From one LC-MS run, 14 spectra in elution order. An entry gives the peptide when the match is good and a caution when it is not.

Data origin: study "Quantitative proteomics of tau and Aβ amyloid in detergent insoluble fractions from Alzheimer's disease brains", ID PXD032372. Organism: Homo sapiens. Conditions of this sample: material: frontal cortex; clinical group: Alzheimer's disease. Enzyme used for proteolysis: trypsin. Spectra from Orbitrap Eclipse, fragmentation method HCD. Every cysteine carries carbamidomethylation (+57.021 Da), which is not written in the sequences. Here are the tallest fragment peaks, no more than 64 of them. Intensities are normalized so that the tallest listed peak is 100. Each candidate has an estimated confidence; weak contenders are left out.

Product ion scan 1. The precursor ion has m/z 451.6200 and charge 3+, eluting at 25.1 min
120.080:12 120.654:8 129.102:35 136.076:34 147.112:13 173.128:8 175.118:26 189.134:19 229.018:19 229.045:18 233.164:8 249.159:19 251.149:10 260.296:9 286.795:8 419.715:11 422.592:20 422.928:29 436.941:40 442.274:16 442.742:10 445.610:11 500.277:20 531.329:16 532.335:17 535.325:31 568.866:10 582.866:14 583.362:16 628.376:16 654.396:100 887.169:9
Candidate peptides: unassigned
Observed mass: 1351.838 Da

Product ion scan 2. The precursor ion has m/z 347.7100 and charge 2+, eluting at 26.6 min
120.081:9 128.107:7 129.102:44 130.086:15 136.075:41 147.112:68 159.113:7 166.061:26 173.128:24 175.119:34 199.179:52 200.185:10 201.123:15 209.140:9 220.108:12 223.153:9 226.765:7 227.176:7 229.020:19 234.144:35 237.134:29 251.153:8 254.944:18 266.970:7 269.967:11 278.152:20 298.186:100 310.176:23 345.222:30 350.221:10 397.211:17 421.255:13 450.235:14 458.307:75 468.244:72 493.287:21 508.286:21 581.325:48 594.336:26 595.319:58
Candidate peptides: no confident match
Observed mass: 693.405 Da

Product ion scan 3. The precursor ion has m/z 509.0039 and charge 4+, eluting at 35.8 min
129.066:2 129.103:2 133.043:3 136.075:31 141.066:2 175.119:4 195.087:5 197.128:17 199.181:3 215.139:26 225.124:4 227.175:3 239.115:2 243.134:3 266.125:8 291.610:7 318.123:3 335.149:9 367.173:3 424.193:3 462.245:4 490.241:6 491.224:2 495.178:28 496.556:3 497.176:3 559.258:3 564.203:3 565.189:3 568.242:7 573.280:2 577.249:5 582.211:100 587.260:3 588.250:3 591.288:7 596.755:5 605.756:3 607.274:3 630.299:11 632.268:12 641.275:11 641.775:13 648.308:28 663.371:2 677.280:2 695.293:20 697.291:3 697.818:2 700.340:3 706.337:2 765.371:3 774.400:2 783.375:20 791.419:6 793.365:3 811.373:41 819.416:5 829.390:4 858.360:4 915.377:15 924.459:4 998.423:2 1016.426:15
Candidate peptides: not identified
Observed mass: 2031.986 Da
A peptide near this m/z would explain some peaks: ELAGHTGYLSCCR, charge 3, m/z 508.56; its peaks: y1 175.119, b2 243.134, y2 335.149, y3 495.178, y4 582.211, y5 695.293, y6 858.360, y7 915.377, y8 1016.426

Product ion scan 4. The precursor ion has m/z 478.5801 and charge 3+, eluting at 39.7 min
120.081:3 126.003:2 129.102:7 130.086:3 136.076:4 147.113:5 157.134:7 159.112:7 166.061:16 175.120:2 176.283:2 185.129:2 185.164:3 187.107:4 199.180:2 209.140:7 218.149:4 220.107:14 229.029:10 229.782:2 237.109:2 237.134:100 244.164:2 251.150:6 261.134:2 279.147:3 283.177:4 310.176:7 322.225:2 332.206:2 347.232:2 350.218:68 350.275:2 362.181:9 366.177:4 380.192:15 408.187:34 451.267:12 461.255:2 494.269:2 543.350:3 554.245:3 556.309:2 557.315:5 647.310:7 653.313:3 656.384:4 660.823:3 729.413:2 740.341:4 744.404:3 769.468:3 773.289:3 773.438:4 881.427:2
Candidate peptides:
#1 HKLDVTSVEDYK, 0.90
Molecular formula: C63H100N16O22; Monoisotopic mass: 1432.7198 Da; Source protein: T-complex protein 1 subunit epsilon (CCT5, P48643); Observed mass: 1432.718 Da
Marked peaks:
120.081 3 ?
126.003 2 ?
129.102 7 y1-H2O
130.086 3 y1-NH3
136.076 4 Y immonium
147.113 5 y1
157.134 7 ?
159.112 7 ?
166.061 16 ?
175.120 2 ?
176.283 2 ?
185.129 2 ?
185.164 3 ?
187.107 4 ?
199.180 2 ?
209.140 7 ?
218.149 4 ?
220.107 14 ?
229.029 10 ?
229.782 2 ?
237.109 2 ?
237.134 100 ?
244.164 2 ?
251.150 6 ?
261.134 2 ?
279.147 3 ?
283.177 4 ?
310.176 7 y2
322.225 2 ?
332.206 2 ?
347.232 2 ?
350.218 68 ?
350.275 2 ?
362.181 9 ?
366.177 4 ?
380.192 15 ?
408.187 34 ?
451.267 12 ?
461.255 2 ?
494.269 2 b4
543.350 3 ?
554.245 3 y4
556.309 2 ?
557.315 5 ?
647.310 7 ?
653.313 3 y5
656.384 4 ?
660.823 3 ?
729.413 2 ?
740.341 4 y6
744.404 3 ?
769.468 3 ?
773.289 3 ?
773.438 4 ?
881.427 2 ?

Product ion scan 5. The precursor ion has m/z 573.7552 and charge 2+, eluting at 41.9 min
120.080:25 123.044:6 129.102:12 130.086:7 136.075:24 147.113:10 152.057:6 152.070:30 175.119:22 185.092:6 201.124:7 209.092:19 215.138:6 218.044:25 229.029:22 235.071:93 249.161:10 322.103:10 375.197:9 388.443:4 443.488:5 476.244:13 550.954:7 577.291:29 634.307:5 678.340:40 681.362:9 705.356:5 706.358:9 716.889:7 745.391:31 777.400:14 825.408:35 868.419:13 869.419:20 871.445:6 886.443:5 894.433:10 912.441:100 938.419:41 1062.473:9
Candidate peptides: unknown
Observed mass: 1145.496 Da

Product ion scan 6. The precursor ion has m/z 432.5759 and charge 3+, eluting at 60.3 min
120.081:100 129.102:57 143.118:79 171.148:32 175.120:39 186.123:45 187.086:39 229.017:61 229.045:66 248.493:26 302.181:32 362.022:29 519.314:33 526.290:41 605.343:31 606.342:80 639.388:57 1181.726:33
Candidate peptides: no peptide assigned
Observed mass: 1294.706 Da

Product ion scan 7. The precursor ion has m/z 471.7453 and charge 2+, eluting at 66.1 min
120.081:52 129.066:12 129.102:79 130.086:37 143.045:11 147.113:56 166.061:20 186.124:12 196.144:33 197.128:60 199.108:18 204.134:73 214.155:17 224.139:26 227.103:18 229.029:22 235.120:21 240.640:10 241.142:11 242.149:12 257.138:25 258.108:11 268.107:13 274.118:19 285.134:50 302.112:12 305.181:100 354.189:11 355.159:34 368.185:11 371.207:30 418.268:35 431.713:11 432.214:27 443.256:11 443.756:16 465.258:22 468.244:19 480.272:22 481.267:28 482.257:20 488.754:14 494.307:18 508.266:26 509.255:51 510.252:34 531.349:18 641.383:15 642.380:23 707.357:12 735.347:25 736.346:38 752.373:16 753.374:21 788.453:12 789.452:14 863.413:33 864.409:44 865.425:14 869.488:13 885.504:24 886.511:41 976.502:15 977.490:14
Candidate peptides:
#1 DWFPHIK, 0.40
Observed mass: 941.476 Da
Marked peaks:
120.081 52 F immonium
129.066 12 ?
129.102 79 y1-H2O
130.086 37 y1-NH3
143.045 11 ?
147.113 56 y1
166.061 20 ?
186.124 12 ?
196.144 33 ?
197.128 60 ?
199.108 18 ?
204.134 73 ?
214.155 17 ?
224.139 26 ?
227.103 18 ?
229.029 22 ?
235.120 21 ?
240.640 10 ?
241.142 11 ?
242.149 12 ?
257.138 25 ?
258.108 11 ?
268.107 13 ?
274.118 19 a2
285.134 50 ?
302.112 12 b2
305.181 100 ?
354.189 11 ?
355.159 34 ?
368.185 11 ?
371.207 30 ?
418.268 35 ?
431.713 11 ?
432.214 27 ?
443.256 11 ?
443.756 16 ?
465.258 22 ?
468.244 19 ?
480.272 22 ?
481.267 28 ?
482.257 20 ?
488.754 14 ?
494.307 18 y4
508.266 26 ?
509.255 51 ?
510.252 34 ?
531.349 18 ?
641.383 15 y5
642.380 23 ?
707.357 12 ?
735.347 25 ?
736.346 38 ?
752.373 16 ?
753.374 21 ?
788.453 12 ?
789.452 14 ?
863.413 33 ?
864.409 44 ?
865.425 14 ?
869.488 13 ?
885.504 24 ?
886.511 41 ?
976.502 15 ?
977.490 14 ?
Likely co-fragmented peptide: QLFHPEQLITGK, charge 3, m/z 470.93; its peaks: y2 204.134, b2 242.149, y3 305.181, y4 418.268, y5 531.349, b6 752.373, y7 788.453, y8 885.504

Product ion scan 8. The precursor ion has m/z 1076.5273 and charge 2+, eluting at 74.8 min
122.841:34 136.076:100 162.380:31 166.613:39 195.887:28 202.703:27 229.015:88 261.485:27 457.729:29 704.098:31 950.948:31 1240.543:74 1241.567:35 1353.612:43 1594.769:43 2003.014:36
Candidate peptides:
#1 TSQQLQLIDEQDSYIQSR, 0.60
Observed mass: 2151.040 Da
Marked peaks:
122.841 34 ?
136.076 100 Y immonium
162.380 31 ?
166.613 39 ?
195.887 28 ?
202.703 27 ?
229.015 88 ?
261.485 27 ?
457.729 29 ?
704.098 31 ?
950.948 31 ?
1240.543 74 y10
1241.567 35 ?
1353.612 43 y11
1594.769 43 y13
2003.014 36 ?

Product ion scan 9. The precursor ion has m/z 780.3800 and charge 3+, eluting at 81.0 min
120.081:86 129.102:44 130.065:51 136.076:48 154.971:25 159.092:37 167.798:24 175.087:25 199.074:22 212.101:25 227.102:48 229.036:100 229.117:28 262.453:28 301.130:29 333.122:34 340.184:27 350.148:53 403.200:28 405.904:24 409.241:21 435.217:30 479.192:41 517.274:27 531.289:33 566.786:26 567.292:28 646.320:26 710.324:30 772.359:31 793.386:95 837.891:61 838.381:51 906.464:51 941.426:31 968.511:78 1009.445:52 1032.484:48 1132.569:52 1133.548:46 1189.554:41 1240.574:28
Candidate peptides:
#1 LADTLNHEDPTPEIFDDIQR, 0.90
Molecular formula: C101H155N27O37; Monoisotopic mass: 2338.1077 Da; Source protein: Sorting nexin-13 (SNX13, Q9Y5W8); Observed mass: 2338.118 Da
Marked peaks:
120.081 86 F immonium
129.102 44 ?
130.065 51 ?
136.076 48 ?
154.971 25 ?
159.092 37 ?
167.798 24 ?
175.087 25 ?
199.074 22 ?
212.101 25 ?
227.102 48 ?
229.036 100 ?
229.117 28 ?
262.453 28 ?
301.130 29 ?
333.122 34 ?
340.184 27 ?
350.148 53 ?
403.200 28 ?
405.904 24 ?
409.241 21 ?
435.217 30 ?
479.192 41 int(HEDP)
517.274 27 ?
531.289 33 y4
566.786 26 y9(2+)
567.292 28 y9(2+) iso1
646.320 26 y5
710.324 30 ?
772.359 31 ?
793.386 95 y6
837.891 61 ?
838.381 51 ?
906.464 51 y7
941.426 31 ?
968.511 78 ?
1009.445 52 b9
1032.484 48 ?
1132.569 52 y9
1133.548 46 ?
1189.554 41 b11-H2O
1240.574 28 ?

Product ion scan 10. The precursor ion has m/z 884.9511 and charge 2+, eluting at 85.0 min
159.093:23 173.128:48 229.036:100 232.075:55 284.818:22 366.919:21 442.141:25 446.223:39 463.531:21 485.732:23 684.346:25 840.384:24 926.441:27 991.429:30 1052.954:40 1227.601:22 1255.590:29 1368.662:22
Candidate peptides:
#1 TVSLLDENNVSSYLSK, 0.60
Observed mass: 1767.888 Da
Marked peaks:
159.093 23 ?
173.128 48 a2
229.036 100 ?
232.075 55 ?
284.818 22 ?
366.919 21 ?
442.141 25 ?
446.223 39 ?
463.531 21 ?
485.732 23 ?
684.346 25 y6
840.384 24 ?
926.441 27 ?
991.429 30 ?
1052.954 40 ?
1227.601 22 ?
1255.590 29 y11
1368.662 22 y12

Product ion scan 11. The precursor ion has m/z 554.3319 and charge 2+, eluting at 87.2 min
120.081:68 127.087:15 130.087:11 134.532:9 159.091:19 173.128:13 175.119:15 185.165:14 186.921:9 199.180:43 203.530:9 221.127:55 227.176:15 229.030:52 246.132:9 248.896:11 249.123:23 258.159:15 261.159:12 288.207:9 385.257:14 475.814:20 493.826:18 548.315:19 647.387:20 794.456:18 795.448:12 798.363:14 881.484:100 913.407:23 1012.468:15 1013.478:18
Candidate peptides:
#1 ILSFVYPIR, 0.99
Molecular formula: C55H86N12O12; Monoisotopic mass: 1106.6488 Da; Source protein: Long-chain fatty acid transport protein 4 (SLC27A4, Q6P1M0); Observed mass: 1106.649 Da
Marked peaks:
120.081 68 F immonium
127.087 15 ?
130.087 11 ?
134.532 9 ?
159.091 19 ?
173.128 13 ?
175.119 15 y1
185.165 14 ?
186.921 9 ?
199.180 43 a2
203.530 9 ?
221.127 55 ?
227.176 15 b2
229.030 52 ?
246.132 9 ?
248.896 11 ?
249.123 23 ?
258.159 15 ?
261.159 12 ?
288.207 9 y2
385.257 14 y3
475.814 20 ?
493.826 18 ?
548.315 19 y4
647.387 20 y5
794.456 18 y6
795.448 12 ?
798.363 14 ?
881.484 100 y7
913.407 23 ?
1012.468 15 ?
1013.478 18 ?

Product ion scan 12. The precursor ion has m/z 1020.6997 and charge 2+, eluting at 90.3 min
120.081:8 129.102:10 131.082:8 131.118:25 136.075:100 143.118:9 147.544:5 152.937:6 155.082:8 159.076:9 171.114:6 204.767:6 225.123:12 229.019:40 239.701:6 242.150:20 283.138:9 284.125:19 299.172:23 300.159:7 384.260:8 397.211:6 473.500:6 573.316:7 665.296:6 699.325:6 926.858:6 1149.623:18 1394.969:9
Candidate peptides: no reliable match
Observed mass: 2039.385 Da

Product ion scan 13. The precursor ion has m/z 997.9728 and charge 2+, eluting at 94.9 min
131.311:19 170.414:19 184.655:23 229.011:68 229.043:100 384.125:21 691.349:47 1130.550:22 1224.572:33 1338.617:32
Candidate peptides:
#1 GQMLGLGNPSFSDPFTGGGR, 0.60
Observed mass: 1993.931 Da
Marked peaks:
131.311 19 ?
170.414 19 ?
184.655 23 ?
229.011 68 ?
229.043 100 ?
384.125 21 ?
691.349 47 y7
1130.550 22 ?
1224.572 33 y12
1338.617 32 y13

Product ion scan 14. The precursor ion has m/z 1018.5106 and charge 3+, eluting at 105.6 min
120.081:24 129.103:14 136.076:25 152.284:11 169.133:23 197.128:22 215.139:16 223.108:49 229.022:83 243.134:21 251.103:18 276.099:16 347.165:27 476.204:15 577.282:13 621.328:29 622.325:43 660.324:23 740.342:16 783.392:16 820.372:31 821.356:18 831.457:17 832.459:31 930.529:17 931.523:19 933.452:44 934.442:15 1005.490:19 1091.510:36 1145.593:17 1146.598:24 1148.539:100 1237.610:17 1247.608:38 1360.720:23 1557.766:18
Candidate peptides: unknown
Observed mass: 3052.510 Da